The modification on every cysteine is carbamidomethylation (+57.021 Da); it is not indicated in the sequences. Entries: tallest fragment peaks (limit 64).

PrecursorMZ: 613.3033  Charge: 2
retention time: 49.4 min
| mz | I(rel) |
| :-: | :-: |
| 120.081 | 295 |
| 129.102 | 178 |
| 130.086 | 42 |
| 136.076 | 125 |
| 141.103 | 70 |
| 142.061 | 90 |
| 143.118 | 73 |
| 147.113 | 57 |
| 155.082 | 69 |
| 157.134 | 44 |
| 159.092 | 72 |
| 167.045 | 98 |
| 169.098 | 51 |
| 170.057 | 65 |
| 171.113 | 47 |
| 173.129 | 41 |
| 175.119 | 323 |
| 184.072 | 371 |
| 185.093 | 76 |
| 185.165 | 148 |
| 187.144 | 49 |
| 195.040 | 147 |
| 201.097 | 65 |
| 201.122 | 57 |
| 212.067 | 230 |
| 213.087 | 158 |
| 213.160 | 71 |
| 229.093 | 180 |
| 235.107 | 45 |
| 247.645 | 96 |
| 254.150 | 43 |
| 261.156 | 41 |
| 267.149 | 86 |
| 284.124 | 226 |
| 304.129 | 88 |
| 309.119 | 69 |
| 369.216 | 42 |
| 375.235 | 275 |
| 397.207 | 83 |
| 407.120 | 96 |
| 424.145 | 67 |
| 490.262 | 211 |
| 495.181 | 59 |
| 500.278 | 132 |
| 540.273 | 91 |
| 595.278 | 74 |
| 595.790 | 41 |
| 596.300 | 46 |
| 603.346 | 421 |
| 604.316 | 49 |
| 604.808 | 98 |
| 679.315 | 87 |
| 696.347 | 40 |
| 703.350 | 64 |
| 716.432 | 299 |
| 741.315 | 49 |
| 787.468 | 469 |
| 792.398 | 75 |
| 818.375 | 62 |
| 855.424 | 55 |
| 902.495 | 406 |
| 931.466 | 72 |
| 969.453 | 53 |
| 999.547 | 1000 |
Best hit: FFLDHDYLR
Assignment confidence: probable
Close rivals: none found
Formula: C59H80N14O15
Theoretical neutral mass: 1224.5928 Da
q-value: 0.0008
Measured neutral mass: 1224.592 Da
Order taken from the database: H5-L8
Ion assignments: imm. F at 120.08 | imm. Y at 136.08 | y1 at 175.12 | a2 at 267.15 | y5 at 703.35 | y6 at 818.38 | y7 at 931.47

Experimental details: For digestion, trypsin was used. Fragmentation: HCD; instrument: Orbitrap Exploris 480.